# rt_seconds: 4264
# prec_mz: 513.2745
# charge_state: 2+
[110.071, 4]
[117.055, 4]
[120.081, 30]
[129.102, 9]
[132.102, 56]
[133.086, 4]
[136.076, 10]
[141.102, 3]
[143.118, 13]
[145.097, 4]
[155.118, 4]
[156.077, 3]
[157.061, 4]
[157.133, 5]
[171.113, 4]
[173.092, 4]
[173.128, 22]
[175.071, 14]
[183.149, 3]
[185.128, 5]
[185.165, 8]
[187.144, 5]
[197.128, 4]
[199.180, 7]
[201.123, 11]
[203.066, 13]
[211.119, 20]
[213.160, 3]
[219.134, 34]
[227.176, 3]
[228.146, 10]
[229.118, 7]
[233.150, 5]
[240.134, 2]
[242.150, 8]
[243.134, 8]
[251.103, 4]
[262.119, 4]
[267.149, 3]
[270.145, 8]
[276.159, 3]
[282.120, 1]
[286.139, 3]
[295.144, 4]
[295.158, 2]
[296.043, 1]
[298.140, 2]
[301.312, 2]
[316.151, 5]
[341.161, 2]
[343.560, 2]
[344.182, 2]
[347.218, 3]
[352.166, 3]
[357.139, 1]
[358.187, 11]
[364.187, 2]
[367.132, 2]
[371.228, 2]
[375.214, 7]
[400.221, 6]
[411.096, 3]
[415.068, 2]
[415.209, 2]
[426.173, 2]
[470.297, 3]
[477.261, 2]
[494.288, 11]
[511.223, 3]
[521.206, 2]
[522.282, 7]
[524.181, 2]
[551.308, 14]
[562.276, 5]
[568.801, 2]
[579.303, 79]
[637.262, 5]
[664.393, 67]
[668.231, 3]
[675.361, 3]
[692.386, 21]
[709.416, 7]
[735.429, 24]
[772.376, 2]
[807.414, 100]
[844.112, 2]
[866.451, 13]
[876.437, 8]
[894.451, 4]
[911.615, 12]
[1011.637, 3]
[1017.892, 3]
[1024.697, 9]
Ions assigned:
y1: 132.102
y2: 219.134
b2: 228.146
b3: 375.214
b4: 522.282
b5: 579.303
b6: 692.386
b7: 807.414
b8: 894.451
y2-H2O: 201.123
y3-H2O: 316.151
b2-NH3: 211.119
b3-NH3: 358.187
b5-NH3: 562.276
b6-NH3: 675.361
b8-H2O: 876.437
a3: 347.218
a4: 494.288
a5: 551.308
a6: 664.393
a8: 866.451
int GI-CO: 143.118
int GI: 171.113
int DS-CO: 175.071
int DS: 203.066
int ID: 229.118
int FF-CO: 267.149
int GID: 286.139
int FF: 295.144
int FFG: 352.166
Imm-F: 120.081
Interpretation: ARFFGIDSL
Estimated confidence: 0.99
Modifications: none | Elemental formula: C48H72N12O13 | Theoretical neutral mass: 1024.5342 Da | Matched intensity: 67% | Cleavages seen: 7 of 8 | Protein match: BTB/POZ domain-containing protein KCTD9 (KCTD9, Q7L273) | Position in protein: 172-180 | Observed mass: 1024.534 Da | Order not shown by the fragments: A1-R2

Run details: Organism(s): Homo sapiens. Sample conditions: material: lung tumor tissue; clinical group: non-small cell lung carcinoma; extract: MHC class I immunoprecipitation (W6/32), eluted peptides. These are peptides measured without any protease digest. The data come from orbitrap.